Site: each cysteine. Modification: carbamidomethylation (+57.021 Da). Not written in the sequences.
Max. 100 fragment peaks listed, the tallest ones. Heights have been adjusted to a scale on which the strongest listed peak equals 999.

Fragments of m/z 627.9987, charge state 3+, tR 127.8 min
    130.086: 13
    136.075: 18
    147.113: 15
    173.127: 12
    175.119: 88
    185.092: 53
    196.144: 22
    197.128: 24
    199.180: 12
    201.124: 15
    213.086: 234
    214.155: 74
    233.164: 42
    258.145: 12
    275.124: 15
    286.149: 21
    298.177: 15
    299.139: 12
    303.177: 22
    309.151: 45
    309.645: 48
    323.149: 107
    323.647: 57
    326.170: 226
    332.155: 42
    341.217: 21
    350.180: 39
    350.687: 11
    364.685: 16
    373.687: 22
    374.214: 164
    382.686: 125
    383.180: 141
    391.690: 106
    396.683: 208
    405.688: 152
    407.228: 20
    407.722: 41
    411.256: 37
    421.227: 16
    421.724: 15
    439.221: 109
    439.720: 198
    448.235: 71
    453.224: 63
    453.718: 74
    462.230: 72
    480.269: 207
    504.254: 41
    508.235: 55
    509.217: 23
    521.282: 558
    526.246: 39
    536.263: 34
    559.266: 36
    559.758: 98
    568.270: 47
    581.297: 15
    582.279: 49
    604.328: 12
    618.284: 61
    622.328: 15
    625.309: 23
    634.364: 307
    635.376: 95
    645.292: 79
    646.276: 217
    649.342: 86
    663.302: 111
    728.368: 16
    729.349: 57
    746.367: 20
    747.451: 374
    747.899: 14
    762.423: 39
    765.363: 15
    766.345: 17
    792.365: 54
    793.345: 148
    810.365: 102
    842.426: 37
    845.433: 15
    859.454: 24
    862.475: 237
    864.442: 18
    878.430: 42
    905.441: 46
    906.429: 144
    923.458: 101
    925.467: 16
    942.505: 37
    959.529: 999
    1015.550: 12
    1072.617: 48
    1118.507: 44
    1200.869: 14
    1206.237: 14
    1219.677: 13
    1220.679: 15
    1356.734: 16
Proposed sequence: QIM[Oxidation]HHFIPDLLFAQR
Confidence in the match: 99%
Close rivals: none found
Mods: oxidation on M3 | Elemental formula: C87H132N24O21S | Theoretical neutral mass: 1880.9720 Da | Precursor error: +1.2 ppm | Intensity explained: 74% | Protein: Paired amphipathic helix protein Sin3a (SIN3A, Q96ST3) | Protein's organism: Homo sapiens | Order not shown by the fragments: Q1-H4
Ions assigned: y1 175.119 | y2 303.177 | y3 374.214 | y4 521.282 | y5 634.364 | y6 747.451 | y7 862.475 | y8 959.529 | y8^2 480.269 | y9 1072.617 | y10 1219.677 | y11 1356.734 | b4 526.246 | b5 663.302 | b5^2 332.155 | b6 810.365 | b6^2 405.688 | b7 923.458 | b7^2 462.230 | b9^2 568.270 | y2-NH3 286.149 | y4-NH3 504.254 | y8-NH3 942.505 | b4-H2O 508.235 | b4-NH3 509.217 | b5-H2O 645.292 | b5-NH3 646.276 | b5-H2O^2 323.149 | b6-H2O 792.365 | b6-NH3 793.345 | b6-H2O^2 396.683 | b7-CH4SO 859.454 | b7-H2O 905.441 | b7-NH3 906.429 | b7-H2O^2 453.224 | b7-NH3^2 453.718 | b9-NH3 1118.507 | b9-H2O^2 559.266 | b9-NH3^2 559.758 | b12-NH3^2 746.367 | b14-H2O^2 845.433 | a2 214.155 | precursor-NH3^3 622.328 | int. PD-CO 185.092 | int. PD 213.086 | int. HH 275.124 | int. IPD 326.170 | y10 iso1 1220.679

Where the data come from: The biological material was derived from Homo sapiens. Conditions of this sample: strain: K562; treatment: none (nuclear proteome); extract: nuclear extract, FASP digest; method: label-free, SAX fractionation; fraction: SAX pH 5. Enzyme: trypsin. Fragment ions were generated by HCD.